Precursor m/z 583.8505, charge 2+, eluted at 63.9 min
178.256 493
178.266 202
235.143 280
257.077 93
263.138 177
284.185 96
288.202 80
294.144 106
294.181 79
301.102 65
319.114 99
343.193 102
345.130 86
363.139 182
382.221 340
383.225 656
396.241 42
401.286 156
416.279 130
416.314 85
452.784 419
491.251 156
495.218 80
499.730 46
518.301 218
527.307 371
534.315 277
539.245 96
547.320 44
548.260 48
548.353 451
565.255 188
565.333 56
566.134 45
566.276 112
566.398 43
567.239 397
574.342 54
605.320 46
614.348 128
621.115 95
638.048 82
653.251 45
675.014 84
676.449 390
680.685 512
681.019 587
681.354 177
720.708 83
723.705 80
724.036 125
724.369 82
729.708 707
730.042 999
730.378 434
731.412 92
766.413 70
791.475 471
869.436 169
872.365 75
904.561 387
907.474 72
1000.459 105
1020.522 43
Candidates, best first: {"VYLDKFIRL": 0.99}
Mods: none | Mass error: +0.4 ppm | Explained intensity: 28% | Bond coverage: 8 of 8 | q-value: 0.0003 | Source protein: Guanine nucleotide-binding protein-like 3-like protein (GNL3L, Q9NVN8) | Residues: 293-301 | Species: Homo sapiens | Order not fixed by the main ion series: none
Fragment matches: 235.143 -> a2, 263.138 -> b2, 288.202 -> y2, 396.241 -> y6++, 401.286 -> y3, 452.784 -> y7++, 491.251 -> b4, 518.301 -> b8++, 534.315 -> y8++, 548.353 -> y4, 676.449 -> y5, 766.413 -> b6, 791.475 -> y6, 904.561 -> y7

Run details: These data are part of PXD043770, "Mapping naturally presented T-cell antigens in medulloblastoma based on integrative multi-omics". The sample derives from Homo sapiens. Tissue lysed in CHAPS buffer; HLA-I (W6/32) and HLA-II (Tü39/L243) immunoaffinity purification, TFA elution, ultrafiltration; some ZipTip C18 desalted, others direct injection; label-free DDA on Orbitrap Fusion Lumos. Sample preparation did not include digestion with a protease. Instrument = Orbitrap Fusion Lumos; fragmentation = CID.